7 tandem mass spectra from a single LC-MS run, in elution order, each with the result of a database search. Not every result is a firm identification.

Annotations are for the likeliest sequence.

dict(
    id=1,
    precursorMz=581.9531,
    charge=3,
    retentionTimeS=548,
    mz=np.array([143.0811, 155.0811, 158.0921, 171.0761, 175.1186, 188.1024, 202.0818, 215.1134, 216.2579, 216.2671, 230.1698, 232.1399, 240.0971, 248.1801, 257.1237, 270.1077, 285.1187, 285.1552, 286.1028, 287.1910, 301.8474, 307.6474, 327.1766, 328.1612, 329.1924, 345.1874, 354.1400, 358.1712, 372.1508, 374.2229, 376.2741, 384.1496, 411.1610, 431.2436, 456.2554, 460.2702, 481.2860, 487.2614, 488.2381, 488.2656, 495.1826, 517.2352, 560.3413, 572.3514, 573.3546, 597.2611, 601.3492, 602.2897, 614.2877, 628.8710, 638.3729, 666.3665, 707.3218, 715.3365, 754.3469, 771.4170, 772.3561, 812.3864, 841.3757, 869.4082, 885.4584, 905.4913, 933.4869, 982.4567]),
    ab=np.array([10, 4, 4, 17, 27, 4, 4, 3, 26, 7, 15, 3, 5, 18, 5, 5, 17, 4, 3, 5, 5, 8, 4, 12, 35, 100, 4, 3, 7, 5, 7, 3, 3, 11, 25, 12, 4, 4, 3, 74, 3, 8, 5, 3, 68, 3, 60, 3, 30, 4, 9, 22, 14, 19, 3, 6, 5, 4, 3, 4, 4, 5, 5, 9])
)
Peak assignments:
- 175.1186: y1 +R
- 232.1399: y2 +G
- 345.1874: y3 +P(ox)
- 517.2352: y5 +GD
- 614.2877: y6 +P
- 307.6474: y6++
- 715.3365: y7 +T
- 358.1712: y7++
- 772.3561: y8 +G
- 287.1910: b1 +(tmt)-G
- 374.2229: b2 +S
- 431.2436: b3 +G
- 488.2656: b4 +G
- 601.3492: b5 +I
- 771.4170: b7 +P(ox)G
- 885.4584: b8 +N
- 158.0921: y1-NH3
- 215.1134: y2-NH3
- 327.1766: y3-H2O
- 328.1612: y3-NH3
- 597.2611: y6-NH3
- 754.3469: y8-H2O
- 841.3757: y9-H2O
- 460.2702: a4
- 573.3546: a5
- 143.0811: int P(ox)G-CO
- 155.0811: int PG
- 171.0761: int P(ox)G
- 202.0818: int NS
- 270.1077: int PGD
- 285.1187: int P(ox)GN
- 286.1028: int GDP(ox)
- 372.1508: int P(ox)GNS
- 230.1698: whole tag
Candidate peptides:
  (tmt)-GSGGIP(ox)GNSGTPGDP(ox)GR, 75%
  other, 25%

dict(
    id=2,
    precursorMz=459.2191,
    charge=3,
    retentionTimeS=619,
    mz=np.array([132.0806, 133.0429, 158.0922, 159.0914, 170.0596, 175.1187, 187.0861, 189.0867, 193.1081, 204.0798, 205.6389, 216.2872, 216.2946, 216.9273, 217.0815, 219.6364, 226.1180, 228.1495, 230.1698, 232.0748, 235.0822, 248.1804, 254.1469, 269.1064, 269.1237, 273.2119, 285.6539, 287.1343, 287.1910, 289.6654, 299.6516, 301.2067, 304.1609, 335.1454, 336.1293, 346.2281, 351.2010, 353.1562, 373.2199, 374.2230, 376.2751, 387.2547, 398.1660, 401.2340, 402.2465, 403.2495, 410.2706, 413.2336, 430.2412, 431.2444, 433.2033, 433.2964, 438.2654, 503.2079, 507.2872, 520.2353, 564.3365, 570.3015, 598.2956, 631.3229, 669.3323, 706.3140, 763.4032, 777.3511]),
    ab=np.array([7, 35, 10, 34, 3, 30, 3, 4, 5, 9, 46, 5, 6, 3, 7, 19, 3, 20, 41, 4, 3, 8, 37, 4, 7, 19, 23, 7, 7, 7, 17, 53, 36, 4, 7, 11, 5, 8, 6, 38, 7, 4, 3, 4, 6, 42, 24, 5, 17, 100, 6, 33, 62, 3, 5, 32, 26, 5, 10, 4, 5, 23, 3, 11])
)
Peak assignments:
- 175.1187: y1 +R
- 304.1609: y2 +E
- 433.2033: y3 +E
- 520.2353: y4 +S
- 706.3140: y5 +W
- 777.3511: y6 +A
- 301.2067: b1 +(tmt)-A
- 438.2654: b2 +H
- 219.6364: b2++
- 598.2956: b3 +C(cam)
- 299.6516: b3++
- 669.3323: b4 +A
- 158.0922: y1-NH3
- 287.1343: y2-NH3
- 503.2079: y4-NH3
- 273.2119: a1
- 410.2706: a2
- 570.3015: a3
- 133.0429: imm C(cam)
- 159.0914: imm W
- 230.1698: whole tag
Candidate peptides:
  (tmt)-AHC(cam)AWSEER selected as M+1, 99%

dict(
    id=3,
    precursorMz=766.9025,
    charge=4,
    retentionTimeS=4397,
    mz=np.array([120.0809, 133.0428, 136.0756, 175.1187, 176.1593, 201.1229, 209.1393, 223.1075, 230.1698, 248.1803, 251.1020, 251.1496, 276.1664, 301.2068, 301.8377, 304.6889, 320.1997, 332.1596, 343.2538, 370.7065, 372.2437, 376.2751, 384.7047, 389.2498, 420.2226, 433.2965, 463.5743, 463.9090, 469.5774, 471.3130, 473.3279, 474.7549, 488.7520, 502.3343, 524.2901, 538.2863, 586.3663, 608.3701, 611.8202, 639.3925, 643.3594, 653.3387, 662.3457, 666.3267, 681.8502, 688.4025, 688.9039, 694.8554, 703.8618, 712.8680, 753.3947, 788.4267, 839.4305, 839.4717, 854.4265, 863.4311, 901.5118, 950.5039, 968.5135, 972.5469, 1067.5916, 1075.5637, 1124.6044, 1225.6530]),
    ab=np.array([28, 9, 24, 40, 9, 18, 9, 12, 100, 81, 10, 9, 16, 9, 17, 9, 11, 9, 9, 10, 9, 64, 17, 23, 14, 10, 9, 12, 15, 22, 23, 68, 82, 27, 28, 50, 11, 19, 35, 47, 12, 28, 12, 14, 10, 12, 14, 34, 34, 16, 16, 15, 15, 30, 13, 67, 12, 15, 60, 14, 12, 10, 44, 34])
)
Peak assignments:
- 175.1187: y1 +R
- 276.1664: y2 +T
- 389.2498: y3 +L
- 502.3343: y4 +L
- 639.3925: y5 +H
- 320.1997: y5++
- 839.4717: y7 +AE
- 968.5135: y8 +E
- 1067.5916: y9 +V
- 1124.6044: y10 +G
- 1225.6530: y11 +T
- 301.2068: b1 +(tmt)-A
- 372.2437: b2 +A
- 471.3130: b3 +V
- 608.3701: b4 +H
- 304.6889: b4++
- 384.7047: b5++ +C(cam)
- 839.4305: b6 +A
- 420.2226: b6++
- 488.7520: b7++ +H
- 1075.5637: b8 +V
- 538.2863: b8++
- 611.8202: b9++ +F
- 662.3457: b10++ +T
- 712.8680: b11++ +T
- 863.4311: b14++ +VSD
- 950.5039: y8-H2O
- 653.3387: b10-H2O++
- 703.8618: b11-H2O++
- 753.3947: b12-H2O++
- 854.4265: b14-H2O++
- 201.1229: int TV
- 251.1496: int HL
- 120.0809: imm F
- 133.0428: imm C(cam)
- 230.1698: whole tag
Candidate peptides:
  (tmt)-AAVHC(cam)AHVFTTVSDITGVEAEHLLTR selected as M+1, 99%

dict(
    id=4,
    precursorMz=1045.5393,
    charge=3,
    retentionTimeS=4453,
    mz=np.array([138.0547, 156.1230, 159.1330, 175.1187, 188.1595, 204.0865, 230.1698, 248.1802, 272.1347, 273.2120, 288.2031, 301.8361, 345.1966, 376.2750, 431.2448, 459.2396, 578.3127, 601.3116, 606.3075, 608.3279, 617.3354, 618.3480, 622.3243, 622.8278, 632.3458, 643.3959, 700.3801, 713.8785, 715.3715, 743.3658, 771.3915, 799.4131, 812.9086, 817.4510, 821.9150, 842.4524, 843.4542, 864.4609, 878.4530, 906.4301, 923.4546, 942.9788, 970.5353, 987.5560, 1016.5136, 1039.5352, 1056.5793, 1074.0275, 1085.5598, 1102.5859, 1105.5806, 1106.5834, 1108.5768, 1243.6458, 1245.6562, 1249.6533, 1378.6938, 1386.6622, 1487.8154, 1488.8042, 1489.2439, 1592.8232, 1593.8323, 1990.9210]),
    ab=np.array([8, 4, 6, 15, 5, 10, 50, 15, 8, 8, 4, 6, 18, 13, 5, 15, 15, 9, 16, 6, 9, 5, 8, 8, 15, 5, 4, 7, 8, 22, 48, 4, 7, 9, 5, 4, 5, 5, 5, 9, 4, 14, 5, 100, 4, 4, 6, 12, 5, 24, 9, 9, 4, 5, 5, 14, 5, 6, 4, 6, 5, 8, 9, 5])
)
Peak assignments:
- 175.1187: y1 +R
- 617.3354: y5
- 817.4510: y7 +SI
- 987.5560: y9 +GL
- 1102.5859: y10 +N(deam)
- 1249.6533: y11 +F
- 1378.6938: y12 +E
- 1592.8232: y14 +TL
- 345.1966: b1 +(tmt)-D
- 459.2396: b2 +N
- 606.3075: b3 +F
- 743.3658: b4 +H
- 906.4301: b5 +Y
- 632.3458: b6++ +K(tmt)
- 713.8785: b7++ +Y
- 771.3915: b8++ +D
- 821.9150: b9++ +T
- 878.4530: b10++ +L
- 942.9788: b11++ +E
- 1016.5136: b12++ +F
- 1074.0275: b13++ +N(deam)
- 272.1347: y2-NH3
- 970.5353: y9-NH3
- 1085.5598: y10-NH3
- 1105.5806: y17-H2O++
- 812.9086: b9-H2O++
- 431.2448: a2
- 578.3127: a3
- 715.3715: a4
- 1039.5352: precursor-NH3+++
- 799.4131: int YK(tmt)YD
- 230.1698: whole tag
- 1593.8323: y14 M+1
Candidate peptides:
  (tmt)-DNFHYK(tmt)YDTLEFN(deam)GLSISQLNR selected as M+1, 90%

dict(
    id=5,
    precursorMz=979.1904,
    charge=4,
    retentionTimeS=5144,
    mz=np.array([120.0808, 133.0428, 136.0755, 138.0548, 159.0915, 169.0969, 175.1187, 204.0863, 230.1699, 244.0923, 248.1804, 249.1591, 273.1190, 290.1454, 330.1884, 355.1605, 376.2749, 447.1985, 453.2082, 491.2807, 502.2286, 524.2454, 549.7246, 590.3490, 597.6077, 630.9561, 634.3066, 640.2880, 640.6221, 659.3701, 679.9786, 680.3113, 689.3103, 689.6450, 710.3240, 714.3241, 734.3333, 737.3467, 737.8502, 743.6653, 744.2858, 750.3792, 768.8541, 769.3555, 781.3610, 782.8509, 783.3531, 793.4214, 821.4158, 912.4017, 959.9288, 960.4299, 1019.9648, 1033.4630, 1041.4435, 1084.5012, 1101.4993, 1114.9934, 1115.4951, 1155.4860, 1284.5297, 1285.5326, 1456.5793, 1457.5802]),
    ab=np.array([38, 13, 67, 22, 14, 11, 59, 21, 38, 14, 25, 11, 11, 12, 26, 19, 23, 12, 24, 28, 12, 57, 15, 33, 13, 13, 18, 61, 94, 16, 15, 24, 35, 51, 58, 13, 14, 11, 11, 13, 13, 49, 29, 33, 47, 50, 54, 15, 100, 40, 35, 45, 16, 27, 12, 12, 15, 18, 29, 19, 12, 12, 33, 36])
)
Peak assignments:
- 175.1187: y1 +R
- 290.1454: y2 +D
- 453.2082: y3 +Y
- 524.2454: y4 +A
- 710.3240: y5 +W
- 781.3610: y6 +A
- 912.4017: y7 +M
- 1041.4435: y8 +E
- 1155.4860: y9 +N
- 1284.5297: y10 +E
- 1456.5793: y12 +GD
- 491.2807: b2 +(tmt)-FN
- 590.3490: b3 +V
- 750.3792: b4 +C(cam)
- 821.4158: b5 +A
- 634.3066: b9++
- 714.3241: b10++ +C(cam)
- 782.8509: b11++ +H
- 959.9288: b15++
- 640.2880: b15+++
- 1033.4630: b16++ +F
- 689.3103: b16+++
- 1114.9934: b17++ +Y
- 743.6653: b17+++
- 273.1190: y2-NH3
- 793.4214: a5
- 169.0969: int AP
- 244.0923: int EN
- 355.1605: int PAGE
- 447.1985: int PPHD
- 502.2286: int PAGEF
- 744.2858: int PPHDC(cam)H
- 120.0808: imm F
- 133.0428: imm C(cam)
- 136.0755: imm Y
- 159.0915: imm W
- 230.1699: whole tag
- 640.6221: b15+++ M+1
- 689.6450: b16+++ M+1
- 783.3531: b11++ M+1
- 960.4299: b15++ M+1
- 1115.4951: b17++ M+1
- 1285.5326: y10 M+1
- 1457.5802: y12 M+1
Candidate peptides:
  (tmt)-FNVC(cam)APPHDC(cam)HPAGEFYLLGDENEMAWAYDR selected as M+3, 99%

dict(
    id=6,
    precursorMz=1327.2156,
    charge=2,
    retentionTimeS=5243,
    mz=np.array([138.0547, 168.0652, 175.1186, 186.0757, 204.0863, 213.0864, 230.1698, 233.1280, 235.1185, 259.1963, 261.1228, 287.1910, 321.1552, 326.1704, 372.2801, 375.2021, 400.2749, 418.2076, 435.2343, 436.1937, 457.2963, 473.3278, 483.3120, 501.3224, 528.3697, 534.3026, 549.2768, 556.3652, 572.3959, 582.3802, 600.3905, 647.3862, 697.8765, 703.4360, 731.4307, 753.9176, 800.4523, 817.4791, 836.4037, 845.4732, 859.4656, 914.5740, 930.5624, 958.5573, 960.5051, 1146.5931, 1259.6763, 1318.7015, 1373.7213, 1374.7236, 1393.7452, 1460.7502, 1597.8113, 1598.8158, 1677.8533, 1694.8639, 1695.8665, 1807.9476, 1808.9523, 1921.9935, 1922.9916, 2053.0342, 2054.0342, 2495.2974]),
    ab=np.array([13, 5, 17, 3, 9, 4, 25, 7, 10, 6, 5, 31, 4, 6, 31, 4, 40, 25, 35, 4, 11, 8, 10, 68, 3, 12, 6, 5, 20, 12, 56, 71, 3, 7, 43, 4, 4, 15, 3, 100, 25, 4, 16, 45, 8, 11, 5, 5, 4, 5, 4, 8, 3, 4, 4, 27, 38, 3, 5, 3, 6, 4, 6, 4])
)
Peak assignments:
- 175.1186: y1 +R
- 435.2343: y3 +PY
- 534.3026: y4 +V
- 647.3862: y5 +I
- 859.4656: y7 +PD
- 960.5051: y8 +T
- 1146.5931: y9 +W
- 1259.6763: y10 +I
- 1373.7213: y11 +N
- 1460.7502: y12 +S
- 1597.8113: y13 +H
- 1694.8639: y14 +P
- 1807.9476: y15 +L
- 1921.9935: y16 +N
- 2053.0342: y17 +M
- 287.1910: b1 +(tmt)-G
- 400.2749: b2 +I
- 501.3224: b3 +T
- 600.3905: b4 +V
- 731.4307: b5 +M
- 845.4732: b6 +N
- 958.5573: b7 +L
- 1393.7452: b11
- 753.9176: b12++ +I
- 321.1552: y2-NH3
- 418.2076: y3-NH3
- 483.3120: b3-H2O
- 582.3802: b4-H2O
- 259.1963: a1
- 372.2801: a2
- 473.3278: a3
- 572.3959: a4
- 703.4360: a5
- 817.4791: a6
- 930.5624: a7
- 213.0864: int PD
- 233.1280: int PY-CO
- 235.1185: int PH
- 261.1228: int PY
- 326.1704: int PDI
- 436.1937: int PHSN
- 549.2768: int PHSNI
- 230.1698: whole tag
- 1374.7236: y11 M+1
- 1598.8158: y13 M+1
- 1695.8665: y14 M+1
- 1808.9523: y15 M+1
- 1922.9916: y16 M+1
- 2054.0342: y17 M+1
Candidate peptides:
  (tmt)-GITVMNLPHSNIWTPDIVPYR selected as M+1, 99%

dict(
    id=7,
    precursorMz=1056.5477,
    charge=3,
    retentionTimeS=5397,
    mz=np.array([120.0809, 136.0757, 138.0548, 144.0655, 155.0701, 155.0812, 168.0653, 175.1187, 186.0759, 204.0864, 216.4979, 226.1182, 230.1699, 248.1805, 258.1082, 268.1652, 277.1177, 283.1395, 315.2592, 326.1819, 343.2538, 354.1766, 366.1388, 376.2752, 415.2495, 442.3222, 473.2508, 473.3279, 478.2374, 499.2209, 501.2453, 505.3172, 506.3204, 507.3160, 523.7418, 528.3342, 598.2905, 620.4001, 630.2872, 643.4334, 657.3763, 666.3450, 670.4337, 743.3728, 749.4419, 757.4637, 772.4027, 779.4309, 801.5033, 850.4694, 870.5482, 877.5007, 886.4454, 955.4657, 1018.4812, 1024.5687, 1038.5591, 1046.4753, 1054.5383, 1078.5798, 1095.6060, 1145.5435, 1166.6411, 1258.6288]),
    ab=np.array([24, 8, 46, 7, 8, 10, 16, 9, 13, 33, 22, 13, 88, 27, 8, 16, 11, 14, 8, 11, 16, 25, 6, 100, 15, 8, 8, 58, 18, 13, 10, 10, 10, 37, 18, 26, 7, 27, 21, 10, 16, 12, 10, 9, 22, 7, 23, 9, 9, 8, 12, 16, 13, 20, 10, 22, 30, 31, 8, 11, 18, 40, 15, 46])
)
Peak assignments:
- 376.2752: y1 +K(tmt)
- 507.3160: y2 +M
- 620.4001: y3 +L
- 749.4419: y4 +E
- 877.5007: y5 +Q
- 1024.5687: y6 +F
- 1095.6060: y7 +A
- 1166.6411: y8 +A
- 415.2495: b2 +(tmt)-NA
- 528.3342: b3 +I
- 657.3763: b4 +E
- 772.4027: b5 +D
- 886.4454: b6 +N
- 1046.4753: b7 +C(cam)
- 1145.5435: b8 +V
- 1258.6288: b9 +L
- 1078.5798: y7-NH3
- 1018.4812: a7
- 155.0812: int PG
- 226.1182: int PGA
- 258.1082: int QE
- 268.1652: int LPG
- 277.1177: int FE
- 283.1395: int PGAG
- 354.1766: int PGAGA
- 501.2453: int PGAGAF
- 120.0809: imm F
- 230.1699: whole tag
Candidate peptides:
  (tmt)-NAIEDNC(cam)VLPGAGAFEIAAFQELMK(tmt) selected as M+1, 99%

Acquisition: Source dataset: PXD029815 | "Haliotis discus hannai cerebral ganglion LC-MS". Sampled organism(s): Haliotis discus hannai. Conditions of this sample: run type: fraction series; material: cerebral ganglion; time of day: 00:00 (group D) and 12:00 (group L) mixed in TMT set. The protease here was trypsin. Precursors were fragmented using HCD; instrument: LTQ FT.